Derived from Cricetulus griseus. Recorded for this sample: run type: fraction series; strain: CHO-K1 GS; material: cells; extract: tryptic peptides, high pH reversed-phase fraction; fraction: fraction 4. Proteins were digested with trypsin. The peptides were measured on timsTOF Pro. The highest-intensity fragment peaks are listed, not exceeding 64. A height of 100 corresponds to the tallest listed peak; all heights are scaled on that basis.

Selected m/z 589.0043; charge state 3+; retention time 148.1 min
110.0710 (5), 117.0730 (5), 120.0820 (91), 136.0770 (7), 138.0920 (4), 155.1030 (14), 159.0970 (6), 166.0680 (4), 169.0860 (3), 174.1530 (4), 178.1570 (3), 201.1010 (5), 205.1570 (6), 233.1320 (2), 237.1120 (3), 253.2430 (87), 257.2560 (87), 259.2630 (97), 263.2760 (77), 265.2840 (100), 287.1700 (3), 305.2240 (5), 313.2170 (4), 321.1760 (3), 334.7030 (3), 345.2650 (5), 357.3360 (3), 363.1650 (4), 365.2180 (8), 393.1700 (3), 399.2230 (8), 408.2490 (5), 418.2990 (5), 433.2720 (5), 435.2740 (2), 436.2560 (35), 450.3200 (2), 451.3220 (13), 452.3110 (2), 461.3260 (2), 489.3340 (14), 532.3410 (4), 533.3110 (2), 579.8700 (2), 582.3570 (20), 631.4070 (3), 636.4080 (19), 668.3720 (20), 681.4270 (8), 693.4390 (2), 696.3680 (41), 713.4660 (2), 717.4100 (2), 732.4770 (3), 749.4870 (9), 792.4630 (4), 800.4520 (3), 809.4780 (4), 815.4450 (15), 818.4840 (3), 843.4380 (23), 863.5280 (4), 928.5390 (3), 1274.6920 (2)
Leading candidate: [TMTpro]-MPYFIQVMK[TMTpro]
Conf.: secure
Close rivals: none
Elemental formula: C71[13C]14H135N13[15N]4O18S2 | Theoretical neutral mass: 1763.9964 Da | Precursor error: -3.0 ppm | Bonds covered: 8 of 8 | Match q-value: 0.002 | Measured neutral mass: 1763.991 Da | Cleavage: one end was not made by the enzyme | Residues whose order the peaks leave open: none
Identified fragments:
110.0710 5 ?
117.0730 5 ?
120.0820 91 F immonium
136.0770 7 Y immonium
138.0920 4 ?
155.1030 14 ?
159.0970 6 ?
166.0680 4 ?
169.0860 3 ?
174.1530 4 ?
178.1570 3 ?
201.1010 5 ?
205.1570 6 ?
233.1320 2 ?
237.1120 3 ?
253.2430 87 ?
257.2560 87 ?
259.2630 97 ?
263.2760 77 ?
265.2840 100 ?
287.1700 3 ?
305.2240 5 ?
313.2170 4 ?
321.1760 3 ?
334.7030 3 ?
345.2650 5 ?
357.3360 3 ?
363.1650 4 ?
365.2180 8 ?
393.1700 3 ?
399.2230 8 ?
408.2490 5 ?
418.2990 5 ?
433.2720 5 ?
435.2740 2 ?
436.2560 35 b1
450.3200 2 ?
451.3220 13 y1
452.3110 2 ?
461.3260 2 ?
489.3340 14 ?
532.3410 4 ?
533.3110 2 b2
579.8700 2 ?
582.3570 20 y2
631.4070 3 ?
636.4080 19 ?
668.3720 20 a3
681.4270 8 y3
693.4390 2 ?
696.3680 41 b3
713.4660 2 ?
717.4100 2 ?
732.4770 3 ?
749.4870 9 ?
792.4630 4 y4-NH3
800.4520 3 ?
809.4780 4 y4
815.4450 15 a4
818.4840 3 ?
843.4380 23 b4
863.5280 4 ?
928.5390 3 ?
1274.6920 2 ?